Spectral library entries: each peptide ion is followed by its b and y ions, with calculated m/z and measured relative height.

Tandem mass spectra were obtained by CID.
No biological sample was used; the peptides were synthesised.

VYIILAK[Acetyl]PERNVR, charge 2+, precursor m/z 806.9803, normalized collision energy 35
263.1390[8999] [b2]
274.1874[900] [y2]
376.2231[8799] [b3]
388.2303[3401] [y3]
422.2706[200] [b7++]
470.7969[3201] [b8++]
489.3072[7700] [b4]
506.2883[2400] [y8++]
535.3182[6602] [b9++]
544.3314[6899] [y4]
562.8304[3401] [y9++]
602.3912[2900] [b5]
613.3688[2500] [b10++]
619.3724[10000] [y10++]
670.3903[2400] [b11++]
673.4283[6602] [b6]
675.9144[7998] [y11++]
719.9245[2200] [b12++]
757.4461[4399] [y12++]
770.4268[9399] [y6]
843.5339[3899] [b7]
940.5866[3301] [b8]
1011.5694[4199] [y8]
1069.6292[1899] [b9]
1124.6534[4199] [y9]
1225.7303[500] [b10]
1237.7375[2500] [y10]
1339.7732[2300] [b11]
1350.8217[1000] [y11]
1438.8417[8398] [b12]

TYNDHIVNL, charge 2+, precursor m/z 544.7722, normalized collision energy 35
246.1448[3701] [y2]
265.1183[1000] [b2]
316.1272[200] [b5++]
345.2133[500] [y3]
355.6952[300] [y6++]
379.1612[200] [b3]
412.7167[300] [y7++]
422.2034[200] [b7++]
458.2973[200] [y4]
479.2249[7002] [b8++]
494.1881[300] [b4]
631.2471[400] [b5]
710.3832[300] [y6]
744.3311[1200] [b6]
824.4261[3501] [y7]
843.3995[10000] [b7]
957.4424[1700] [b8]

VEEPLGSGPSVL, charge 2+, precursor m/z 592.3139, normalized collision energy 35
229.1183[1379] [b2]
231.1703[345] [y2]
318.2024[172] [y3]
358.1609[4138] [b3]
415.2551[862] [y4]
455.2137[690] [b4]
472.2766[8623] [y5]
559.3086[2069] [y6]
568.2977[6206] [b5]
616.3301[5518] [y7]
625.3192[2585] [b6]
712.3512[10000] [b7]
769.3727[862] [b8]
826.4669[6206] [y9]
953.4575[345] [b10]
1052.5259[1379] [b11]

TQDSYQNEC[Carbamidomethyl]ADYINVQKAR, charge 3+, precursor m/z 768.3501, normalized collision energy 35
230.1135[200] [b2]
345.1405[100] [b3]
496.2878[200] [y8++]
595.2358[100] [b5]
669.3351[400] [y11++]
715.4210[300] [y6]
723.2944[300] [b6]
733.8564[600] [y12++]
790.8779[1300] [y13++]
828.5050[100] [y7]
854.9072[1400] [y14++]
936.4389[1600] [y15++]
979.9549[2400] [y16++]
991.5684[200] [y8]
1029.4471[300] [b17++]
1037.4684[10000] [y17++]
1106.5953[100] [y9]

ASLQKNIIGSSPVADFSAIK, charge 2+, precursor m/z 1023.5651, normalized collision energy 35
331.2340[200] [y3]
400.2191[600] [b4]
418.2660[400] [y4]
528.3140[300] [b5]
561.2955[200] [y11++]
565.3344[2200] [y5]
642.3569[600] [b6]
680.3614[2900] [y6]
683.8881[600] [b14++]
741.4016[100] [b15++]
751.3985[900] [y7]
755.4410[2000] [b7]
759.9117[300] [y15++]
814.9358[200] [b16++]
823.9592[1000] [y16++]
850.4669[700] [y8]
858.4518[300] [b17++]
868.5251[3401] [b8]
887.9885[1000] [y17++]
893.9703[3201] [b18++]
925.5466[900] [b9]
944.5306[700] [y18++]
947.5197[3000] [y9]
950.5124[500] [b19++]
988.0466[300] [y19++]
1012.5786[400] [b10]
1034.5516[1300] [y10]
1099.6106[1300] [b11]
1121.5837[1700] [y11]
1178.6052[8701] [y12]
1291.6892[5498] [y13]
1295.7318[800] [b13]
1366.7689[10000] [b14]
1404.7733[1500] [y14]
1481.7958[1300] [b15]
1518.8163[2700] [y15]
1628.8643[300] [b16]
1646.9113[900] [y16]
1715.8962[200] [b17]
1786.9333[200] [b18]
1900.0175[200] [b19]

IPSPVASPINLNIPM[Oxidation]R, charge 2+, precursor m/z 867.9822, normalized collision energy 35
298.1761[400] [b3]
419.2071[4800] [y3]
494.2973[700] [b5]
532.2912[700] [y4]
542.3026[500] [y9++]
565.3344[1500] [b6]
585.8186[300] [y10++]
621.3372[200] [y11++]
646.3341[1400] [y5]
652.3665[1100] [b7]
719.3978[7598] [y13++]
749.4192[300] [b8]
759.4182[1100] [y6]
762.9138[2400] [y14++]
811.4402[5200] [y15++]
873.4611[500] [y7]
976.5462[500] [b10]
986.5452[300] [y8]
1083.5979[10000] [y9]
1089.6302[800] [b11]
1170.6300[5498] [y10]
1203.6732[900] [b12]
1241.6671[3501] [y11]
1316.7573[3101] [b13]
1340.7355[400] [y12]
1437.7882[1300] [y13]
1524.8203[1400] [y14]
1560.8455[100] [b15]